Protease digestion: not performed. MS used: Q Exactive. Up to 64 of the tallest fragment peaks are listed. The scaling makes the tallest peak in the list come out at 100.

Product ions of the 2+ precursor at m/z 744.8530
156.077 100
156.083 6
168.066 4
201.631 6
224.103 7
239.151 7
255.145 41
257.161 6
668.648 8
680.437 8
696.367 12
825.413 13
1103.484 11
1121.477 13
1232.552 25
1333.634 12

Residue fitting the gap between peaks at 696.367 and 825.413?
The gap comes to 129.046. The residue that fits is glutamate (E), residue mass 129.043.

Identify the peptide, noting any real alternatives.
* KQEYDESGPSIVH [0.99]

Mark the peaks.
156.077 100 y1
156.083 6 ?
168.066 4 ?
201.631 6 ?
224.103 7 ?
239.151 7 b2-H2O
255.145 41 y2
257.161 6 b2
668.648 8 ?
680.437 8 ?
696.367 12 y7
825.413 13 y8
1103.484 11 ?
1121.477 13 b10
1232.552 25 y11
1333.634 12 b12

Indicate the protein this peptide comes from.
Actin, cytoplasmic 2 (Actg1, P63260, Mus musculus), residues 359 to 371; it is shared, with other genes numbering 1.

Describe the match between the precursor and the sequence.
Error +1.5 ppm vs. calculated m/z 744.8519.

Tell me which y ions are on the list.
y1, y2, y7, y8 and y11.

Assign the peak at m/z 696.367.
The ion y7 accounts for m/z 696.367: the last 7 residues (SGPSIVH), charge 1+.